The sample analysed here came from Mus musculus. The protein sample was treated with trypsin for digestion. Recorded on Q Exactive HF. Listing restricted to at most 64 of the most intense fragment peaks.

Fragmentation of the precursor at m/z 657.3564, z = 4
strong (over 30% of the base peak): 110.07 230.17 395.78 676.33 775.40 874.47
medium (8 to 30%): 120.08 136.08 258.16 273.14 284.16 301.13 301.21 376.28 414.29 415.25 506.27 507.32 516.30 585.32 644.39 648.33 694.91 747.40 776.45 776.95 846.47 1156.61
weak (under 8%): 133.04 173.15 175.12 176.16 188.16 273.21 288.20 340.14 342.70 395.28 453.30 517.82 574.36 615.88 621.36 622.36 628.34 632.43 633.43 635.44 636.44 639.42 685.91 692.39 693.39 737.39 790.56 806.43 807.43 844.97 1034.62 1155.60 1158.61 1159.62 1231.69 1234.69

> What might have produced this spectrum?
(+229.16)-GQTC(+57.02)VVHYTGM(+15.99)LEDGK(+229.16)K(+229.16), secure, 99%

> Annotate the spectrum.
{"immonium H": 110.07, "immonium C(cam)": 133.04, "immonium Y": 136.08, "whole tag": 230.17, "int. HY-CO": 273.14, "int. HY": 301.13, "y1": 376.28, "y3++": 395.78, "b2": 415.25, "y4++": 453.30, "b7++": 506.27, "b3": 516.30, "y5++": 517.82, "y6++": 574.36, "a4": 648.33, "b4": 676.33, "a5": 747.40, "b5": 775.40, "y3": 790.56, "a6": 846.47, "b6": 874.47, "y5": 1034.62}